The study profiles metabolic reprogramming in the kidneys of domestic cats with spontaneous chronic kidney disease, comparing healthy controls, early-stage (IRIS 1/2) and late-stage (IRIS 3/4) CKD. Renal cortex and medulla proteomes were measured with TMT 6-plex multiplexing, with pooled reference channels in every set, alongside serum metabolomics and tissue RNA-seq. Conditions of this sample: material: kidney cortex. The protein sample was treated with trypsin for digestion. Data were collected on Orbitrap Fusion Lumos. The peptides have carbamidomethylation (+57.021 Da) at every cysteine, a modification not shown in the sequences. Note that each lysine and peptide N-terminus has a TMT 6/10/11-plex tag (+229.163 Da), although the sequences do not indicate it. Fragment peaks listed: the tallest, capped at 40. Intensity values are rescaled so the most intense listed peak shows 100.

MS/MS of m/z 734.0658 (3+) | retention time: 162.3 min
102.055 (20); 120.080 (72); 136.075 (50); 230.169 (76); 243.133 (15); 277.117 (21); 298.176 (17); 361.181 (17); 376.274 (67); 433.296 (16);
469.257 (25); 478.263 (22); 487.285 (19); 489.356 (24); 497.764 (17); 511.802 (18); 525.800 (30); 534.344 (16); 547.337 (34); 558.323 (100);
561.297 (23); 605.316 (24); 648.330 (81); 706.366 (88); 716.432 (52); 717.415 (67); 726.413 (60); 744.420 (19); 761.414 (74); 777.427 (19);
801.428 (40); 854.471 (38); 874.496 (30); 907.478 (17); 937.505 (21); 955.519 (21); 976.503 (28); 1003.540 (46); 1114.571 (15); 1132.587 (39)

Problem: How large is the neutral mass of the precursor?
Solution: 2199.176 Da; that is (m/z − 1.00728) times 3.

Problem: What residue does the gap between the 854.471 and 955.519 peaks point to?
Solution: Delta = 101.048; match: threonine (T) (residue mass 101.048).

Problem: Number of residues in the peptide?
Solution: A total of 18 residues.

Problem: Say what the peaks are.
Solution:
102.055 imm(E)
230.169 tag ion
361.181 y3
487.285 b2
558.323 b3
561.297 y5
648.330 y6
726.413 b5
761.414 y7
854.471 b6
874.496 y8
937.505 b7-H2O
955.519 b7
1003.540 y9
1114.571 y10-H2O
1132.587 y10

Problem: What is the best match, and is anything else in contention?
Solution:
- WAAPAQTLEEIISTVGER | 99%